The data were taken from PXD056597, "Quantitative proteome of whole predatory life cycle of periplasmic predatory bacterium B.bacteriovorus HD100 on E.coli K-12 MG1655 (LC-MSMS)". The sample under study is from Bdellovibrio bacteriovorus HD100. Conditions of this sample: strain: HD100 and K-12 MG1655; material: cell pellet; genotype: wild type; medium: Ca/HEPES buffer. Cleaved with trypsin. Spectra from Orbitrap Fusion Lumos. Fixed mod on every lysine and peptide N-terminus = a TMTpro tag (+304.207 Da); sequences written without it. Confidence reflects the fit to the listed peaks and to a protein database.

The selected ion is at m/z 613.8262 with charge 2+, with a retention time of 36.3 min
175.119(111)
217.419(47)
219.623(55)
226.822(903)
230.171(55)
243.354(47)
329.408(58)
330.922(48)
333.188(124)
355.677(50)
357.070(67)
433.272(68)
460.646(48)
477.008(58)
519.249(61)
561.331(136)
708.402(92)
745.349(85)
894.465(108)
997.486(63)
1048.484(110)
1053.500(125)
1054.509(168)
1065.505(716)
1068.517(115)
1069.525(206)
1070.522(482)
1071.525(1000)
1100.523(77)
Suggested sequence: GAQFGESAR
Probability correct: 0.90
PTMs: only the fixed ones
Calculated mass: 1225.6376 Da
Mass error: +0.2 ppm
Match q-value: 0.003
Order not fixed by the main ion series: G1-A2, G5-E6, S7-A8
Peak annotations: 175.119 is y1 | 333.188 is y3 | 519.249 is y5 | 433.272 is b2 | 561.331 is b3 | 708.402 is b4 | 894.465 is b6